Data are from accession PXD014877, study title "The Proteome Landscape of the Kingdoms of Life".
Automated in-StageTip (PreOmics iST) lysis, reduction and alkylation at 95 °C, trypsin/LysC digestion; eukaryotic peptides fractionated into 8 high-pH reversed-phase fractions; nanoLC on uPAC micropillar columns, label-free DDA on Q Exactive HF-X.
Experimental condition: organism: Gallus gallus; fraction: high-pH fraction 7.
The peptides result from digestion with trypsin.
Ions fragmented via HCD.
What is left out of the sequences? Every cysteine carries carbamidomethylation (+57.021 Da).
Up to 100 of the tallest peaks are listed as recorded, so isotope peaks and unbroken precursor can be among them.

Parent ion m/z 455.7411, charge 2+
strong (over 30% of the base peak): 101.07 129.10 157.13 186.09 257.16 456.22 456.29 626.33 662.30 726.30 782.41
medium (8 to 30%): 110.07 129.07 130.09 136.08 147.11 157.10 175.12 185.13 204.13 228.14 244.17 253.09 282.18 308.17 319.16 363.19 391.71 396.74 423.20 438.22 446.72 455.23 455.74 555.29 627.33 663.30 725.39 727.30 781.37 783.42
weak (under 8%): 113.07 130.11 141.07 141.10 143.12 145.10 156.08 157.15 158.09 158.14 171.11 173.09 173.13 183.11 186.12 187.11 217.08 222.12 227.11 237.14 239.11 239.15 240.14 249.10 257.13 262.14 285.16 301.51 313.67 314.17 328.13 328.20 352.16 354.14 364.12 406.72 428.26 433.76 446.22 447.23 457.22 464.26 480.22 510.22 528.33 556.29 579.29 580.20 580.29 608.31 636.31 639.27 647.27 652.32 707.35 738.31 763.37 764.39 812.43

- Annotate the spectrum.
  147.11: y1, 204.13: y2, 319.16: y3, 555.29: y5, 626.33: y6, 313.67: y6(2+), 725.39: y7, 782.41: y8, 391.71: y8(2+), 129.07: b2, 186.09: b3, 285.16: b4, 707.35: b8, 129.10: y1-18, 130.09: y1-17, 186.12: y2-18, 187.11: y2-17, 608.31: y6-18, 101.07: a2, 158.09: a3, 257.16: a4, 455.74: precursor(2+), 228.14: int. AGV, 308.17: int. AVH, 352.16: int. VHD, 423.20: int. AVHD, 110.07: Imm-H, 130.11: y1-18 13C, 314.17: y6(2+) 13C, 556.29: y5 13C, 627.33: y6 13C, 783.42: y8 13C

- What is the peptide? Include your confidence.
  {"GAGVAVHDGK": "99%"}

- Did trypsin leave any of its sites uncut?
  No site was missed.

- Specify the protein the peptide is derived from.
  Influenza virus NS1A binding protein (IVNS1ABP, A0A1D5NXS8, Gallus gallus), residues 550 to 559.

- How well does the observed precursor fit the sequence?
  Theoretical m/z 455.7407; mass error +0.9 ppm.

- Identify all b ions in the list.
  b2, b3, b4 and b8.